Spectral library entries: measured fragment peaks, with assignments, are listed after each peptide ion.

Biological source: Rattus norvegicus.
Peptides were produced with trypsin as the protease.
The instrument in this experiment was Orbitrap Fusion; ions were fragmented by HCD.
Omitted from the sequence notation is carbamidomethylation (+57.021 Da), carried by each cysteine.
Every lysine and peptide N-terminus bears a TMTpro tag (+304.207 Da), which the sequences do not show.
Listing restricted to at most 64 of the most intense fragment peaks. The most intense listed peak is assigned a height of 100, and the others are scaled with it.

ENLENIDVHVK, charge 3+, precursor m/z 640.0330
156.077 [2.2]
173.501 [4.8]
175.119 [3.4]
200.139 [2.0]
209.140 [7.3]
213.087 [2.7]
228.134 [2.3]
230.170 [21.0]
232.177 [4.9]
233.180 [7.1]
237.135 [9.7]
242.150 [2.1]
243.134 [2.4]
244.093 [3.1]
248.194 [4.3]
260.160 [2.4]
304.230 [4.1]
305.214 [31.3] intact tag
306.192 [5.6]
323.225 [4.6]
336.203 [2.1] int. VHV
341.145 [3.6]
343.161 [2.8] int. NID
344.227 [11.3] y3++
352.161 [2.0] int. DVH
388.288 [3.3]
390.304 [36.9]
393.761 [2.4] y4++
406.262 [2.2] a1
418.299 [100.0]
424.183 [2.2]
434.257 [10.1] b1
451.320 [38.3] y1
452.738 [2.3]
472.240 [3.6]
474.317 [2.8]
522.357 [5.9]
537.372 [2.2]
548.300 [9.2] b2
548.373 [2.5]
550.388 [22.4] y2
565.367 [16.0]
591.328 [2.3]
593.394 [7.1]
611.376 [5.1]
644.270 [6.9]
649.858 [2.1]
661.384 [11.8] b3
687.447 [9.7] y3
710.446 [4.3]
751.404 [14.6]
790.427 [9.6] b4
809.515 [3.4]
881.986 [14.0]
901.542 [3.2] y5
904.469 [10.6] b5
1120.580 [2.9]
1132.581 [11.3] b7
1189.550 [2.7]
1231.646 [2.0] b8
1232.653 [2.2] b8 isotope
1345.674 [8.3]
1606.841 [6.8]
1608.848 [5.5]
Reliability: firm, 99%

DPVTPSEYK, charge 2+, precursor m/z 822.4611
167.082 [5.5]
169.134 [2.7]
173.502 [2.9]
175.119 [1.8]
195.076 [100.0]
196.074 [1.8]
197.128 [2.3]
226.119 [3.0]
230.170 [11.3]
232.177 [2.1]
233.180 [5.5]
298.176 [3.4] int. PVT
305.215 [11.1] intact tag
330.145 [18.9]
348.257 [3.3]
358.140 [12.2]
375.167 [1.8]
376.252 [2.7]
388.288 [4.4]
413.182 [10.7]
418.299 [3.9]
419.239 [1.7]
420.242 [56.8] b1
431.752 [3.2]
451.320 [21.3] y1
461.186 [2.7]
475.320 [3.9]
489.180 [3.6]
490.295 [1.8]
517.295 [2.9] b2
558.202 [1.9]
580.363 [2.5]
588.368 [5.6] a3
592.345 [2.2]
603.223 [7.4]
604.226 [9.8]
614.384 [9.6] y2
616.363 [9.7] b3
637.384 [13.2]
673.385 [2.7]
689.319 [1.9]
691.414 [2.5]
699.400 [4.3] b4-H2O
704.390 [13.9]
717.311 [2.4]
717.411 [7.3] b4
743.427 [3.0] y3
749.420 [1.8]
765.443 [2.3]
803.459 [7.0]
830.459 [2.2] y4
862.496 [19.1]
863.499 [22.1]
885.443 [4.2]
916.543 [1.8]
927.511 [24.1] y5
1028.558 [6.9] y6
1069.562 [1.7]
1156.560 [5.0]
1224.680 [10.4] y8
1482.778 [2.8]
1483.779 [2.9]
1486.790 [2.2]
1488.796 [3.5]
Reliability: firm, 99%

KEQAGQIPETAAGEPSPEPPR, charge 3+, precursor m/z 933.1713
153.077 [3.8]
173.500 [7.0]
175.119 [6.1] y1
181.072 [7.0]
199.108 [4.1] int. PE-CO
227.103 [6.9] int. PE
230.170 [9.2]
233.180 [3.7]
267.109 [7.1]
293.088 [6.5]
305.214 [5.1] intact tag
310.115 [15.2]
328.150 [4.4] int. PET
352.198 [12.5] y3-NH3
362.182 [3.9]
369.224 [35.6] y3
378.177 [14.7]
406.172 [10.9]
423.199 [6.6]
433.783 [3.6] b2++
451.320 [21.9]
483.815 [4.0]
497.812 [7.1] b3++
505.294 [3.0]
533.331 [11.1] b4++
534.231 [10.6]
550.388 [7.6]
551.257 [3.2]
561.842 [16.0] b5++
570.355 [12.8]
579.288 [2.9]
595.320 [5.8] y5
605.268 [4.4]
611.372 [3.9]
611.874 [29.1]
625.370 [11.9]
625.871 [100.0] b6++
656.288 [3.4]
668.415 [13.0]
676.431 [2.9]
679.431 [5.7]
681.912 [5.3]
682.413 [34.4] b7++
737.516 [3.0] b1
779.404 [33.3] y7
795.460 [3.8] b9++
808.473 [9.8]
911.942 [3.5]
965.468 [11.2] y9
971.537 [6.5]
1036.505 [8.3] y10
1090.598 [2.8]
1093.609 [3.4]
1095.614 [4.2]
1107.542 [7.6] y11
1129.551 [5.1]
1208.590 [9.3] y12
1250.735 [6.6] b6
1319.183 [3.9]
1321.191 [4.6]
1337.633 [2.9] y13
1363.819 [5.2] b7
1434.685 [41.1] y14
1547.771 [2.9] y15
Reliability: firm, 99%

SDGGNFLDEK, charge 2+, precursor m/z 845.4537
140.082 [3.9]
158.092 [4.3]
173.498 [5.3]
175.119 [14.6]
212.139 [4.6]
230.170 [36.3]
232.177 [6.9]
233.180 [12.3]
255.145 [33.4]
272.172 [33.6]
305.215 [28.3] intact tag
360.714 [8.1]
364.252 [6.6] a1
385.256 [8.5]
388.288 [6.4]
392.247 [34.7] b1
451.320 [24.9] y1
477.336 [4.5]
482.273 [9.7]
499.299 [100.0]
505.331 [10.2]
507.274 [20.9] b2
562.353 [4.6] y2-H2O
580.363 [24.7] y2
592.363 [9.6]
614.326 [54.6]
621.317 [5.3] b4
649.385 [10.8]
695.390 [14.7] y3
720.421 [9.6]
729.354 [6.9]
735.360 [13.7] b5
808.474 [5.2] y4
836.448 [4.2] prec-H2O++
836.944 [5.8] prec-NH3++
842.437 [4.6]
848.480 [17.5]
854.434 [6.7] a6
882.428 [11.2] b6
955.542 [4.2] y5
961.565 [4.6]
995.512 [7.8] b7
1076.591 [9.1]
1098.555 [8.3]
1110.540 [21.4] b8
1183.627 [8.0] y8
1185.586 [11.3]
1191.619 [10.0]
1239.583 [6.2] b9
1298.668 [11.3]
1305.662 [7.0]
1385.694 [7.8]
1457.734 [4.0]
1460.742 [7.2]
1511.747 [5.4]
1512.747 [6.2]
1514.763 [3.9]
1515.764 [7.6]
1517.766 [8.4]
1528.771 [22.6]
1529.771 [41.1]
1532.782 [25.4]
1533.784 [36.1]
1534.790 [42.6]
Reliability: firm, 99%

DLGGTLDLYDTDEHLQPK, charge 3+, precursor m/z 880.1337
136.076 [6.6] imm Y
173.498 [3.5]
201.123 [1.7] int. LD-CO
217.082 [2.3] int. DT
221.103 [4.9]
223.155 [3.9] int. HL-CO
229.118 [2.6] int. LD
230.170 [8.1]
232.177 [2.5]
233.180 [3.9]
249.098 [5.9] int. EH-H2O
251.150 [7.3] int. HL
267.109 [8.9] int. EH
279.098 [2.9] int. YD
305.214 [7.5] intact tag
361.198 [5.8]
362.182 [1.8] int. EHL-H2O
374.712 [2.8]
379.209 [4.0] int. HLQ
380.193 [4.5] int. EHL
382.136 [2.6] int. DEH
387.237 [1.7]
388.235 [1.7]
388.288 [6.6]
420.241 [23.9] b1
422.248 [3.3]
431.254 [2.3]
451.320 [18.9] y1
463.791 [4.8] y5++
479.762 [4.4]
483.183 [3.1] int. TDEH
488.767 [4.4]
495.172 [1.8] int. YDTD
508.251 [2.0] int. EHLQ
533.325 [7.8] b2
545.309 [2.0]
547.370 [3.3]
548.373 [100.0] y2
590.347 [6.2] b3
598.210 [2.2]
647.369 [6.3] b4
658.421 [12.1] y3-H2O
659.404 [18.8] y3-NH3
676.431 [7.7] y3
720.421 [1.9] a5
730.406 [4.3] b5-H2O
748.416 [11.1] b5
789.515 [8.4] y4
843.490 [1.7] b6-H2O
861.500 [6.3] b6
874.358 [2.1]
911.446 [3.0]
916.937 [2.4]
925.443 [5.4] b14++
925.943 [7.9] b14++ isotope
926.575 [2.6] y5
976.527 [29.0] b7
1046.014 [1.8] b16++
1046.515 [2.7] b16++ isotope
1089.611 [11.4] b8
1252.673 [4.2] b9
1367.700 [4.2] b10
1583.776 [3.2] b12
1712.816 [4.6] b13
Reliability: firm, 99%